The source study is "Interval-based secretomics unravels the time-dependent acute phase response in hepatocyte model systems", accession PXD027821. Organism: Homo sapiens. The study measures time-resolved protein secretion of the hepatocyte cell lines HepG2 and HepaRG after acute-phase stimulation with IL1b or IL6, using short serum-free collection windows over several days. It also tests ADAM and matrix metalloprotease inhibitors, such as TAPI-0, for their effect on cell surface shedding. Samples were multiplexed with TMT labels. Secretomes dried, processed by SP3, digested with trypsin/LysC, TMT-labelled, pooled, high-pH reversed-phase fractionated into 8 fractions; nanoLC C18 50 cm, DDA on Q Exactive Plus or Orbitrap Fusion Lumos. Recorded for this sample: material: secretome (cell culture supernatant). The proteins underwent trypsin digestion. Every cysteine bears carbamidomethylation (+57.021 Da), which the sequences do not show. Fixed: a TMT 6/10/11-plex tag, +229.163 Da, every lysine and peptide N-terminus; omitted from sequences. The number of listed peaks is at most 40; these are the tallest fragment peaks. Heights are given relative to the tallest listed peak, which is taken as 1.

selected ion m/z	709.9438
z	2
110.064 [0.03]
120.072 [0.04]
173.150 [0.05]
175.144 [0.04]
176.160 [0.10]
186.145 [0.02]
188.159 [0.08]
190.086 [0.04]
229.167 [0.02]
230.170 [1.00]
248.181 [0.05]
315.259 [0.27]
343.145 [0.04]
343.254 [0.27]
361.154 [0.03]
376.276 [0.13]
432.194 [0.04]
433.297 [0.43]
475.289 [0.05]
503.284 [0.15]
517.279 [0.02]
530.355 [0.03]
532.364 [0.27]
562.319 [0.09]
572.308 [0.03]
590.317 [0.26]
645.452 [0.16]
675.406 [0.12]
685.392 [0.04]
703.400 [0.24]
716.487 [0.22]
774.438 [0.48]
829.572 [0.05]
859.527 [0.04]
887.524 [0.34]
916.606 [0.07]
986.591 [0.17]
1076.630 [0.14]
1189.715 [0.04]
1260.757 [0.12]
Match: ICSIALVGK
Est. probability: 99%
Runners-up: none found
Mods: only the fixed ones
Monoisotopic mass: 1417.8733 Da
Precursor mass error: -0.1 ppm
Share of listed intensity explained: 88%
Cleavages seen: 8 of 8
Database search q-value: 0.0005
Species: Homo sapiens
Observed mass: 1417.873 Da
Fragment matches:
mz,ion
230.170,whole tag
315.259,a1
343.145,int CSI-H2O
343.254,b1
361.154,int CSI
376.276,y1
432.194,int CSIA
433.297,y2
475.289,a2
503.284,b2
532.364,y3
562.319,a3
572.308,b3-H2O
590.317,b3
645.452,y4
675.406,a4
685.392,b4-H2O
703.400,b4
716.487,y5
774.438,b5
829.572,y6
859.527,a6
887.524,b6
916.606,y7
986.591,b7
1076.630,y8